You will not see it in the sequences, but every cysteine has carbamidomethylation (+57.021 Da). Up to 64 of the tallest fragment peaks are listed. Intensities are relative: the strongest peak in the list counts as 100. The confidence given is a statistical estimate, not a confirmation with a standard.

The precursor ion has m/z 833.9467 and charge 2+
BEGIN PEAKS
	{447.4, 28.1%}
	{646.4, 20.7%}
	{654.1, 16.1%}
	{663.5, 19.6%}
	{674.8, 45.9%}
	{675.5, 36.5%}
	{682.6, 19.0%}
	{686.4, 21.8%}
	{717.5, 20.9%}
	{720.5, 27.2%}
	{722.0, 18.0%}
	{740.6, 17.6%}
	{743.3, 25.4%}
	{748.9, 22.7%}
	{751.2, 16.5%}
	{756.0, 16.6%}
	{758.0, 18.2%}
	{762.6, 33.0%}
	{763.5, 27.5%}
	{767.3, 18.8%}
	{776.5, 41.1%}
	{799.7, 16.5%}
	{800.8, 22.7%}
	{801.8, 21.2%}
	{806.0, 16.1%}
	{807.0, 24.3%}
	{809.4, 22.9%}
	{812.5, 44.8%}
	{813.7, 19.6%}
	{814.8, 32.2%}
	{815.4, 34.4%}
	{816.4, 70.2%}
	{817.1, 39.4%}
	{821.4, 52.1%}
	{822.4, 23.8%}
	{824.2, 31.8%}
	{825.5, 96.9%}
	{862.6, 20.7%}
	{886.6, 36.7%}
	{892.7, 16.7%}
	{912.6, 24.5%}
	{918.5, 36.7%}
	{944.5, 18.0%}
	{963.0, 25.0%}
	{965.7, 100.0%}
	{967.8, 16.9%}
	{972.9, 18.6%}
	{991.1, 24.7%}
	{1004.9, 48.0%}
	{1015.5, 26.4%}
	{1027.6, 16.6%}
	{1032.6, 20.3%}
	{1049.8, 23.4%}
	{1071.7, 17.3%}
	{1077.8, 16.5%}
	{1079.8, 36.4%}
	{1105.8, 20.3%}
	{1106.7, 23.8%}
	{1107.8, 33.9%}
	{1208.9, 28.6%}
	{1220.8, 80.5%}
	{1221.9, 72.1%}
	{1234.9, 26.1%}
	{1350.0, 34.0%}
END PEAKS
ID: YRLPFTLLTDEGNK
Reliability: highly likely
Mods: none; Mass error: +3.7 ppm; Intensity explained: 20%; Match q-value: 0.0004; Protein match: thioredoxin-dependent peroxiredoxin (SELMODRAFT_105456, D8RQ35); Position in protein: 85-98; Measured neutral mass: 1665.879 Da
Identified fragments: y4 (447.4), y6 (663.5), y12 2+ (674.8), y7 (776.5), b8 (1004.9), a9 (1077.8), b9 (1105.8), b10 (1220.8), b10 M+1 (1221.9), y11 (1234.9)

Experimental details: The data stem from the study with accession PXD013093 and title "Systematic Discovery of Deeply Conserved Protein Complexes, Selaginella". Taxonomy: Selaginella moellendorffii. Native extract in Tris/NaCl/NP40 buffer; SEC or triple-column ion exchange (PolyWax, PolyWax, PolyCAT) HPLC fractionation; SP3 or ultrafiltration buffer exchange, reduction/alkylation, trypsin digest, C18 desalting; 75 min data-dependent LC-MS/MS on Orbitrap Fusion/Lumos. Digestion protease: trypsin. For these measurements the instrument was Orbitrap Fusion Lumos. MS2 resolution: low (0.5 m/z tolerance).